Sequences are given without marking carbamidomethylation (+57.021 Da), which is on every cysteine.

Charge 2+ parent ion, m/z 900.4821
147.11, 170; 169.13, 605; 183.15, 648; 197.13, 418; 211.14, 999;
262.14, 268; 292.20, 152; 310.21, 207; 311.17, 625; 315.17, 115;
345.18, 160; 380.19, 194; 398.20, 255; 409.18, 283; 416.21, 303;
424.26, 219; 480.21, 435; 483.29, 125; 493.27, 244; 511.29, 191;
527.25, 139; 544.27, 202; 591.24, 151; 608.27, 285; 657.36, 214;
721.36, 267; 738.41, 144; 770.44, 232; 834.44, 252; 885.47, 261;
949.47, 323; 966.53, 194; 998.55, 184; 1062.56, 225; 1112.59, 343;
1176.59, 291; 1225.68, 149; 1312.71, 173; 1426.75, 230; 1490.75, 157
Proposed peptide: LPVNSLNLDLLQAM[+15.9949]DK
Reliability: confident, 99%
Modified residues: oxidation on M14
Calculated monoisotopic mass: 1798.9499 Da
Mass error: -0.1 ppm
Bond coverage: 14 of 15
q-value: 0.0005
Neutral mass: 1798.950 Da
Residues the ladder does not order: L1-P2
Annotation: b2 211.14; a2 183.15; internal-PVN 311.17; internal-PV-CO 169.13; y4 480.21; internal-PV 197.13; y10-CH4SO 1112.59; y8 949.47; y4-CH4SO 416.21; y10 1176.59; y5 608.27; y3 409.18; y2 262.14; y6 721.36; y8-CH4SO 885.47; internal-PVNS 398.20; y7 834.44; b5-H2O 493.27; y7-CH4SO 770.44; y13-CH4SO 1426.75; y9 1062.56; b4 424.26; y6-CH4SO 657.36; b3 310.21; y5-CH4SO 544.27; b9 966.53; b5 511.29; y9-CH4SO 998.55; y12-CH4SO 1312.71; y1 147.11; y3-CH4SO 345.18; y13 1490.75; b3-H2O 292.20; y5-NH3 591.24; y11-CH4SO 1225.68; b7 738.41; a5 483.29; internal-NSL 315.17

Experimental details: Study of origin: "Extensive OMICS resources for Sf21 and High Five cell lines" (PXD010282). Species in the dataset: Spodoptera frugiperda and Trichoplusia ni. Experimental condition: strain: Sf21; material: cells; extract: tryptic peptides, high pH reversed-phase prefractionated; method: MaxQuant Andromeda peak list, HCD FTMS. Digestion was done with trypsin. The software merged each recognised isotope cluster into one peak at charge 1.